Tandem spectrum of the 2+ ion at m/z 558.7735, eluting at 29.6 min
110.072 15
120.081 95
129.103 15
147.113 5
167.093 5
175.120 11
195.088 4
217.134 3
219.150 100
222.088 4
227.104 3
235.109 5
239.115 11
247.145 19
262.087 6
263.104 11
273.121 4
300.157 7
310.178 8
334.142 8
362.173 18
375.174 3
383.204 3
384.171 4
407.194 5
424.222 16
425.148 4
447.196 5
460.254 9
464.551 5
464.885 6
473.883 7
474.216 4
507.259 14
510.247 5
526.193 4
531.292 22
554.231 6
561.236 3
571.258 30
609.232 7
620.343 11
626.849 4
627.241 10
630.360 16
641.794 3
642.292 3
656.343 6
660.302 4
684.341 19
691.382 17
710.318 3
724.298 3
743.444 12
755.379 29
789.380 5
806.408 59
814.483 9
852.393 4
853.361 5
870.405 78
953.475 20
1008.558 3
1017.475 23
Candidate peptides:
  VFDAIM[Oxidation]NYK, probability 99%
Mods: oxidation on M6
Calculated monoisotopic mass: 1115.5321 Da
Matched intensity: 74%
Bonds covered: 8 of 8
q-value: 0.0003
Protein match: Eukaryotic translation elongation factor 2 (eEF2, P13060)
Protein positions: 286-294
Organism: Drosophila melanogaster
Neutral mass: 1115.532 Da
Residues whose order the peaks leave open: none
Annotation: 120.081 immonium F | 129.103 y1-H2O | 147.113 y1 | 219.150 a2 | 235.109 internal-FD-CO | 247.145 b2 | 262.087 internal-M[Oxidation]N | 263.104 internal-FD | 300.157 internal-DAI | 310.178 y2 | 334.142 internal-FDA | 362.173 b3 | 375.174 internal-IM[Oxidation]N | 407.194 y3-NH3 | 424.222 y3 | 425.148 internal-M[Oxidation]NY | 447.196 internal-DAIM[Oxidation] | 507.259 y4-CH4SO | 554.231 y4-NH3 | 571.258 y4 | 620.343 y5-CH4SO | 684.341 y5 | 691.382 y6-CH4SO | 755.379 y6 | 806.408 y7-CH4SO | 852.393 y7-H2O | 870.405 y7 | 953.475 y8-CH4SO | 1017.475 y8

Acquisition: Species sampled: Drosophila melanogaster. Enzyme: trypsin.